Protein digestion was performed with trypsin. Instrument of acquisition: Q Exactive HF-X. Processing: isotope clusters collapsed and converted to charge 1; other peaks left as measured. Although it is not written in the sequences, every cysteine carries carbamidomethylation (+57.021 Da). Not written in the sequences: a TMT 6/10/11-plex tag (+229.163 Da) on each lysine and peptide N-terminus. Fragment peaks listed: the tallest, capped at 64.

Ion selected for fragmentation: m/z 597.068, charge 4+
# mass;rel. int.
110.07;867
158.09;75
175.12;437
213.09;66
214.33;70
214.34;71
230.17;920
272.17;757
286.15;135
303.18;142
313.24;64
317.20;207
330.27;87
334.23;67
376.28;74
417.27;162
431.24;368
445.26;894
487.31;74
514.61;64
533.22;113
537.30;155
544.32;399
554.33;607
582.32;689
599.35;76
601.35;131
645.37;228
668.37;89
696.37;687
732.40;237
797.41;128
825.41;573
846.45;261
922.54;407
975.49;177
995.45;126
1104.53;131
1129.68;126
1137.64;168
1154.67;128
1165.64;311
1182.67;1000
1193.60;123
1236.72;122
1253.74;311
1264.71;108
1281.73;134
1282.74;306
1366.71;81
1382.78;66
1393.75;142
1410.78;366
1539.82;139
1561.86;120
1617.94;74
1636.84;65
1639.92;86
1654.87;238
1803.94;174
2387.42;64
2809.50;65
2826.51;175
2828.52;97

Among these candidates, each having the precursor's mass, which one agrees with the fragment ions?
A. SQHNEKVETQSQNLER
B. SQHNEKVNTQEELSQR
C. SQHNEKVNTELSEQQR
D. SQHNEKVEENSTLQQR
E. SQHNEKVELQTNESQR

It's D: SQHNEKVEENSTLQQR. Matched b and y ions: 12 for A, 11 for B, 12 for C, 19 for D and 13 for E.

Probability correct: 99%
Fragment annotation: 1182.67 is b6 | 230.17 is intact tag | 445.26 is b2 | 110.07 is imm(H) | 582.32 is b3 | 696.37 is b4 | 554.33 is a3 | 825.41 is b5 | 175.12 is y1 | 544.32 is y4 | 431.24 is y3 | 1410.78 is b8 | 1165.64 is b6-NH3 | 1253.74 is a7 | 846.45 is y7 | 732.40 is y6 | 645.37 is y5 | 317.20 is b1 | 975.49 is y8 | 1803.94 is y13 | 417.27 is a2 | 1393.75 is b8-NH3 | 303.18 is y2 | 1539.82 is b9 | 286.15 is y2-NH3 | 1281.73 is b7 | 1104.53 is y9 | 601.35 is internal-NEK | 797.41 is a5 | 1154.67 is a6 | 1264.71 is b7-NH3 | 668.37 is a4 | 158.09 is y1-NH3 | 487.31 is internal-EK | 1382.78 is a8 | 1636.84 is b10-NH3